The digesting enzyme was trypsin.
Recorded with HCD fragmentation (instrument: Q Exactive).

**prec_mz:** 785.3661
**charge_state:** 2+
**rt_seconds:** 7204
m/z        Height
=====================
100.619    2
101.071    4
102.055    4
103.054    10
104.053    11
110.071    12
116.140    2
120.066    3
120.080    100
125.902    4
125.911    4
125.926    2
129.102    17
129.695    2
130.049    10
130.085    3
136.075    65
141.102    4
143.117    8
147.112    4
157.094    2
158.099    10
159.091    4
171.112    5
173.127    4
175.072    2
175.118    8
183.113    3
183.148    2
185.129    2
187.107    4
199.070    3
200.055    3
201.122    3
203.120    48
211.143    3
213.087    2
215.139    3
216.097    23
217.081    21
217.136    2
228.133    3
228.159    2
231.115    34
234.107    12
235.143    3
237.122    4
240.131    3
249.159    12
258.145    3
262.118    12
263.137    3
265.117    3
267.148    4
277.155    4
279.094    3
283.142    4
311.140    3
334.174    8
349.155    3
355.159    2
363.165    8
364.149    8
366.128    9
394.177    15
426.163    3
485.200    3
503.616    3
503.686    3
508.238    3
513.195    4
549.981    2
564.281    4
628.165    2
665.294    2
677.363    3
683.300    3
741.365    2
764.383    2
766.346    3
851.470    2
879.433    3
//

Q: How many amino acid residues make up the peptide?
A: Residues: 13.

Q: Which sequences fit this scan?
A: MVYLGLSDYFFNT
Posterior probability: 99%
Alternatives: n/a

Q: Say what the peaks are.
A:
y1 +T	120.066
y2 +N	234.107
b2 +MV	231.115
b3 +Y	394.177
b5 +LG	564.281
b6 +L	677.363
b8 +SD	879.433
y1-H2O	102.055
y2-H2O	216.097
y2-NH3	217.081
y3-H2O	363.165
y3-NH3	364.149
a2	203.120
int LG-CO	143.117
int LG	171.112
int LS-CO	173.127
int LS-H2O	183.113
int LS	201.122
int VY-CO	235.143
int GLS-H2O	240.131
int YL-CO	249.159
int GLS	258.145
int FN	262.118
int VY	263.137
int YL	277.155
int DY	279.094
int YF-CO	283.142
int YF	311.140
int YLG	334.174
int SDY	366.128
int DYF	426.163
int SDYF	513.195
imm(M)	104.053
imm(F)	120.080
imm(Y)	136.075